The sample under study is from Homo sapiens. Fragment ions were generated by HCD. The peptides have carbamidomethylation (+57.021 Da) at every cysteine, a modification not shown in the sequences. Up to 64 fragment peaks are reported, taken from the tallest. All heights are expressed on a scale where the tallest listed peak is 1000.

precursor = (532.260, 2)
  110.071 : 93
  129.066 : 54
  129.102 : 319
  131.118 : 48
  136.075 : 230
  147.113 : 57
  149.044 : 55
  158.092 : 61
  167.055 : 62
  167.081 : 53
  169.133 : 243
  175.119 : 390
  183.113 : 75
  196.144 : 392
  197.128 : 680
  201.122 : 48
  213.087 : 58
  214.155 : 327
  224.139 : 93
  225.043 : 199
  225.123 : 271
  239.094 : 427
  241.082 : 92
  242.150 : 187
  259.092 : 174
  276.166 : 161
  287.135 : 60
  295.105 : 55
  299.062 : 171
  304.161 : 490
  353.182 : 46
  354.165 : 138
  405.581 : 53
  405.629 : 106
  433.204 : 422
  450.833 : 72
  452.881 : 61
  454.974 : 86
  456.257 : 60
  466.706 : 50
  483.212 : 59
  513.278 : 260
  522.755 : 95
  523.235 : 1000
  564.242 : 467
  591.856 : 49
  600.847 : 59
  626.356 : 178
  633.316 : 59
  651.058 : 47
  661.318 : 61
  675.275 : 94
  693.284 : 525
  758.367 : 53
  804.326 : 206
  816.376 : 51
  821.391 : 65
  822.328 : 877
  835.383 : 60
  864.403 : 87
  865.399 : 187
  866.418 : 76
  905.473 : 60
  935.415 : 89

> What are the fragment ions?
y_1 175.12, y_2 304.16, y_3 433.20, y_4 564.24, y_5 693.28, y_6 822.33, y_7 935.42, y_1-NH3 158.09, y_2-NH3 287.14, y_5-H2O 675.28, y_6-H2O 804.33

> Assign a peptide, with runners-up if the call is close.
KLEEMEER
Probability correct: 90%

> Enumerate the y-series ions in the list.
y1, y2, y3, y4, y5, y6 and y7.

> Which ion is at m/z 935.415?
For m/z 935.415, the assignment is y_7: the last 7 residues (LEEMEER), charge 1+.